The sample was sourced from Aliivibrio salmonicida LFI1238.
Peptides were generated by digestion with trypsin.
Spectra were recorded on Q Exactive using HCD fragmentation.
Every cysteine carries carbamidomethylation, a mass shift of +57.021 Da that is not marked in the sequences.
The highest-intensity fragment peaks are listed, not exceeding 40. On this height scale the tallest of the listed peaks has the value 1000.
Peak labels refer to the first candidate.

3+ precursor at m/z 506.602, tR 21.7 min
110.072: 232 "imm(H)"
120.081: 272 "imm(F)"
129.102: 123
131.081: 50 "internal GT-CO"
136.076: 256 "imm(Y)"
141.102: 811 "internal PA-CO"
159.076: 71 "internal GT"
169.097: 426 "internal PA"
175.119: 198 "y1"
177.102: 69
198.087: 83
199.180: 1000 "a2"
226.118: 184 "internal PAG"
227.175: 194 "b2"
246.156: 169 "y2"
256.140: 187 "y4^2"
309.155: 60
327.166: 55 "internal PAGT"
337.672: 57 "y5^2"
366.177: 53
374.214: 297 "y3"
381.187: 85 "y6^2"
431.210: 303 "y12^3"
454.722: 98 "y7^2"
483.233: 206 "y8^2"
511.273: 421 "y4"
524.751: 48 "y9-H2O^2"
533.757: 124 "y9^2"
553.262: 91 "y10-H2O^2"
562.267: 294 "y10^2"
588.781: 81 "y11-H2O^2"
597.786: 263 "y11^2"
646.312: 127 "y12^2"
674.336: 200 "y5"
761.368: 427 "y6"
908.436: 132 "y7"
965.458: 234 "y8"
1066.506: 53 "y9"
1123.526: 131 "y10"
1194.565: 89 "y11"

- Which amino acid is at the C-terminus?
  Arginine (R)

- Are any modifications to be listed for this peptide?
  No modifications to list.

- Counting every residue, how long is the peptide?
  14 residues in total.

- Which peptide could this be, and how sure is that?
  LIPAGTGFSYHQAR
Confidence: secure